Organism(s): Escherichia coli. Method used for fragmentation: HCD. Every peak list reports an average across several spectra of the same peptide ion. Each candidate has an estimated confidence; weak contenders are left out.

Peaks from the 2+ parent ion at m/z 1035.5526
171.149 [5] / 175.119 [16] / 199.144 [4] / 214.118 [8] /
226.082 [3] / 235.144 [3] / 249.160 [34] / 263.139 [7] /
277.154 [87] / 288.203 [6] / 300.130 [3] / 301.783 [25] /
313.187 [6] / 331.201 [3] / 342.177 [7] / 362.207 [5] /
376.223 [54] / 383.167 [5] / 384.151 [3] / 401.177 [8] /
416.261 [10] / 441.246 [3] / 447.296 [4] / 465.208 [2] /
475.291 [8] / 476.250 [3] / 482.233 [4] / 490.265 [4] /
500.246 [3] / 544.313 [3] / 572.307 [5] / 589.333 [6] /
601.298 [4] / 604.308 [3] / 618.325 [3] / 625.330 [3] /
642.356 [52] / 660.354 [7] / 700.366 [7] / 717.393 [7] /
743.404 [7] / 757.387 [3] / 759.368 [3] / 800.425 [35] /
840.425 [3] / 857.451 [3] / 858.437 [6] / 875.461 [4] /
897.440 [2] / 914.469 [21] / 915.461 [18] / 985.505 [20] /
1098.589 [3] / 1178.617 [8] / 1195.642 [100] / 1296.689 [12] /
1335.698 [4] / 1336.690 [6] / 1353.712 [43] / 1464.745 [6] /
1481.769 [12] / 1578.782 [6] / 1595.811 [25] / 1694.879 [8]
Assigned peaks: y1 +R 175.12, y2 +I 288.20, y3 +Q 416.26, y5 +PE 642.36, y6 +T 743.40, y7 +G 800.43, y8 +N 914.47, y9 +A 985.51, y10 +L 1098.59, y11 +P 1195.64, y12 +T 1296.69, y13 +G 1353.71, y14 +Q 1481.77, y15 +N 1595.81, y16 +V 1694.88, b2 +IY 277.15, b3 +V 376.22, b4 +V 475.29, b5 +N 589.33, b6 +Q 717.39, b8 +GT 875.46, y5-NH3 625.33, y8-NH3 897.44, y11-NH3 1178.62, y13-H2O 1335.70, y13-NH3 1336.69, y14-NH3 1464.75, y15-NH3 1578.78, b5-NH3 572.31, b6-NH3 700.37, b7-NH3 757.39, b8-H2O 857.45, b8-NH3 858.44, a2 249.16, a4 447.30, internal VV-CO 171.15, internal VV 199.14, internal VN 214.12, internal YV-CO 235.14, internal YV 263.14, internal NQG 300.13, internal VVN 313.19, internal VNQ 342.18, internal YVV 362.21, internal NQGT 401.18, internal VVNQ 441.25, internal YVVN 476.25, y8 M+1 915.46
Call: IYVVNQGTPLANGTPEQIR (high, 99%)
PTMs: none
Monoisotopic mass: 2069.0906 Da
Bonds covered: 16 of 18
Stretches of unproven order: I1-Y2, P15-E16